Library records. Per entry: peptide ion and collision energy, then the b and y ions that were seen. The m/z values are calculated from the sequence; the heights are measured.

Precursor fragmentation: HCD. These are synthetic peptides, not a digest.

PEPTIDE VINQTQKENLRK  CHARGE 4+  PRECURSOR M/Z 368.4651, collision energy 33
147.113[21] [y1]  208.653[5] [y3++]  213.160[14] [b2]
265.674[8] [y4++]  303.214[19] [y2]  330.195[13] [y5++]
394.243[32] [y6++]  416.298[29] [y3]  458.272[15] [y7++]
508.796[71] [y8++]  530.341[69] [y4]  556.309[19] [b5]
572.825[24] [y9++]  629.847[67] [y10++]  659.383[100] [y5]
787.478[67] [y6]  915.537[26] [y7]  1016.585[20] [y8]

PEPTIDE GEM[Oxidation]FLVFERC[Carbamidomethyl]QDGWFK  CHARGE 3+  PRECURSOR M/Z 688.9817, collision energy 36
147.113[91] [y1]  187.071[56] [b2]  294.181[100] [y2]
334.107[53] [b3]  480.261[7] [y3]  537.282[47] [y4]
613.275[8] [y9++]  686.809[52] [y10++]  736.343[52] [y11++]
792.885[37] [y12++]  866.419[34] [y13++]  940.398[15] [y7]
1372.610[5] [y10]

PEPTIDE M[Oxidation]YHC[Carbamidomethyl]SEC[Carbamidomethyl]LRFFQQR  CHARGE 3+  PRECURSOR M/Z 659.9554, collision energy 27
175.119[7] [y1]  303.178[2] [y2]  311.106[7] [b2]
431.236[2] [y3]  448.165[13] [b3]  577.798[13] [y8++]
578.305[10] [y4]  608.196[4] [b4]  642.319[8] [y9++]
685.835[34] [y10++]  700.781[3] [b10++]  725.373[6] [y5]
765.851[100] [y11++]  824.270[2] [b6]  834.380[100] [y12++]
838.344[2] [b12++]  902.374[2] [b13++]  915.912[12] [y13++]

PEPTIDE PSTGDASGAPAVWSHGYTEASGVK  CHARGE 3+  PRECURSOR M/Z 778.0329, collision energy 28
147.113[15] [y1]  185.092[41] [b2]  246.181[5] [y2]
286.140[11] [b3]  303.203[9] [y3]  343.161[9] [b4]
390.235[9] [y4]  458.188[41] [b5]  461.272[10] [y5]
524.757[30] [y10++]  529.225[11] [b6]  568.273[21] [y11++]
590.314[5] [y6]  616.257[6] [b7]  661.312[29] [y12++]
673.279[2] [b8]  691.362[11] [y7]  710.846[10] [y13++]
711.326[17] [b15++]  739.837[7] [b16++]  744.316[21] [b9]
746.365[4] [y14++]  794.891[100] [y15++]  821.368[5] [b17++]
830.410[15] [y16++]  854.425[10] [y8]  858.921[54] [y17++]
871.892[3] [b18++]  902.437[76] [y18++]  911.447[51] [y9]
936.413[4] [b19++]  937.955[55] [y19++]  995.469[19] [y20++]
1011.474[19] [b12]  1023.979[41] [y21++]  1043.959[6] [b22++]
1048.506[22] [y10]  1074.503[47] [y22++]  1118.019[37] [y23++]
1135.538[31] [y11]  1197.553[3] [b13]  1284.585[4] [b14]
1321.617[27] [y12]  1420.686[5] [y13]  1421.644[2] [b15]
1491.723[2] [y14]  1588.775[15] [y15]

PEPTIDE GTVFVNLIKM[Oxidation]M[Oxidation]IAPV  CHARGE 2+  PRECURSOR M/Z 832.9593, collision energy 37
118.086[1] [y1]  159.076[2] [b2]  215.139[100] [y2]
258.145[7] [b3]  286.176[7] [y3]  405.213[7] [b4]
486.797[1] [b9++]  504.282[2] [b5]  560.315[2] [b10++]
618.325[2] [b6]  731.409[6] [b7]  844.493[4] [b8]
972.588[2] [b9]  1119.623[3] [b10]

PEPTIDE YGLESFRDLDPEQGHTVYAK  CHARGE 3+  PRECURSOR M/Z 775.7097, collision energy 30
147.113[28] [y1]  218.150[17] [y2]  221.092[26] [b2]
334.176[7] [b3]  359.698[7] [y6++]  381.213[20] [y3]
452.238[6] [y8++]  463.219[7] [b4]  480.282[6] [y4]
565.285[100] [y10++]  598.783[10] [b10++]  647.309[5] [b11++]
718.388[8] [y6]  736.854[6] [y13++]  853.420[5] [b7]
872.900[6] [b15++]  903.468[21] [y8]  923.424[15] [b16++]
931.955[19] [y16++]  968.447[11] [b8]  972.958[10] [b17++]
996.477[21] [y17++]  1032.511[12] [y9]  1053.019[10] [y18++]
1054.490[9] [b18++]  1081.529[29] [y19++]  1081.531[29] [b9]
1129.564[30] [y10]  1196.558[88] [b10]  1422.654[7] [b12]

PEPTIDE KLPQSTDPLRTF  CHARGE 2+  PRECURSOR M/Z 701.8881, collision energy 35
166.086[2] [y1]  242.186[8] [b2]  267.134[3] [y2]
339.239[1] [b3]  423.235[3] [y3]  467.298[1] [b4]
532.772[1] [y9++]  536.319[1] [y4]  568.825[1] [b10++]
581.299[60] [y10++]  633.372[100] [y5]  637.841[4] [y11++]
655.377[1] [b6]  748.399[6] [y6]  770.404[5] [b7]
849.446[9] [y7]  936.479[38] [y8]  1064.537[10] [y9]
1161.590[34] [y10]  1274.674[3] [y11]

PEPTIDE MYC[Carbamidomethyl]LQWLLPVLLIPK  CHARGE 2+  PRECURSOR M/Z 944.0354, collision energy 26
244.166[55] [y2]  295.111[9] [b2]  357.250[14] [y3]
455.142[65] [b3]  568.226[15] [b4]  583.418[11] [y5]
696.284[21] [b5]  779.539[81] [y7]  882.364[29] [b6]
892.623[75] [y8]  995.448[21] [b7]  1005.707[72] [y9]
1108.532[22] [b8]  1191.786[100] [y10]  1319.845[45] [y11]
1432.929[23] [y12]  1592.960[8] [y13]  1643.905[14] [b13]

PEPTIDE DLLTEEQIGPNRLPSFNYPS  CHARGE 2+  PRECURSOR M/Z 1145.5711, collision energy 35
106.050[1] [y1]  203.103[100] [y2]  229.118[27] [b2]
342.202[16] [b3]  366.166[19] [y3]  443.250[14] [b4]
480.209[1] [y4]  572.293[8] [b5]  627.277[1] [y5]
683.852[1] [b12++]  701.335[10] [b6]  731.378[1] [y13++]
795.407[1] [y14++]  811.362[14] [y7]  829.394[11] [b7]
924.446[5] [y8]  924.450[5] [y16++]  942.478[6] [b8]
999.499[2] [b9]  1044.523[2] [b18++]  1080.547[3] [y9]
1194.590[1] [y10]  1291.643[14] [y11]  1348.664[32] [y12]
1366.696[7] [b12]  1461.749[4] [y13]  1479.780[7] [b13]
1589.807[1] [y14]

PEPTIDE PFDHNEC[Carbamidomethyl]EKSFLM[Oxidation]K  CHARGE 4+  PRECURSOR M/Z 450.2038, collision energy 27
147.113[22] [y1]  249.111[10] [b4++]  294.148[7] [y2]
306.132[6] [b5++]  321.170[3] [y5++]  370.654[8] [b6++]
385.217[6] [y6++]  407.232[12] [y3]  415.505[5] [b10+++]
449.739[100] [y7++]  480.220[9] [y11+++]  497.214[8] [b4]
518.562[9] [y12+++]  529.754[9] [y8++]  554.301[9] [y4]
579.238[3] [b9++]  641.333[15] [y5]  651.297[8] [y10++]
719.826[4] [y11++]